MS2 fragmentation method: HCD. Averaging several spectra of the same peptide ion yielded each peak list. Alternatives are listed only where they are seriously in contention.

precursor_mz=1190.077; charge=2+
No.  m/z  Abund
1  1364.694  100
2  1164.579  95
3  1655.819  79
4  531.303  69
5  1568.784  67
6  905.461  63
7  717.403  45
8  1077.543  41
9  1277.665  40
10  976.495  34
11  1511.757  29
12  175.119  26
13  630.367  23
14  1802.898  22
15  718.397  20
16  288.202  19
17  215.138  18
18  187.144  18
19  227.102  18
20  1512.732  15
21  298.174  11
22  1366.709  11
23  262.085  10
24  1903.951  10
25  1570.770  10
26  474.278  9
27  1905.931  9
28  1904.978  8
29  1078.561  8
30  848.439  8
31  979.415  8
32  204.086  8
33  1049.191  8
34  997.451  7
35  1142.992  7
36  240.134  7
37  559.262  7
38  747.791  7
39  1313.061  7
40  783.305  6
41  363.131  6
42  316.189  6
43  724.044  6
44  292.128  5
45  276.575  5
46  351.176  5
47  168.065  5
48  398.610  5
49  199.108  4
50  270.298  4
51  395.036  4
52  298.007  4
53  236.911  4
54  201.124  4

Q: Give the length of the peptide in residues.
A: A total of 22 residues.

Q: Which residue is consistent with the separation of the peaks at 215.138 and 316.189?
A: Here the gap is 101.051, a match for threonine (T) with its residue mass of 101.048.

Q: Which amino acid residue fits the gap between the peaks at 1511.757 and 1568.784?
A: Measured gap 57.027 versus residue mass 57.021: a match to glycine (G).

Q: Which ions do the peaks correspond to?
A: y1 at 175.119, a2 at 187.144, int. SL at 201.124, b2 at 215.138, int. TC[Carbamidomethyl] at 262.085, y2 at 288.202, int. FSG at 292.128, b3-H2O at 298.174, b3 at 316.189, int. TC[Carbamidomethyl]T at 363.131, y3 at 474.278, y4 at 531.303, b5-H2O at 559.262, y5 at 630.367, y6 at 717.403, y6+i at 718.397, y7 at 848.439, y8 at 905.461, y9 at 976.495, b9-H2O at 997.451, y10 at 1077.543, y10+i at 1078.561, y11 at 1164.579, y12 at 1277.665, y13 at 1364.694, y14 at 1511.757, y15 at 1568.784, y16 at 1655.819, y17 at 1802.898, y18 at 1903.951, y18+i at 1904.978

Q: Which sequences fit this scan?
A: TLTC[Carbamidomethyl]TFSGFSLSTAGMSVGWIR - 0.99

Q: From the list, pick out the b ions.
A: b2 and b3.

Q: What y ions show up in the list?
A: y1, y2, y3, y4, y5, y6, y7, y8, y9, y10, y11, y12, y13, y14, y15, y16, y17 and y18.

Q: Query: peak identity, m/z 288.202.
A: m/z 288.202: y2, the last 2 residues (IR), charge 1+.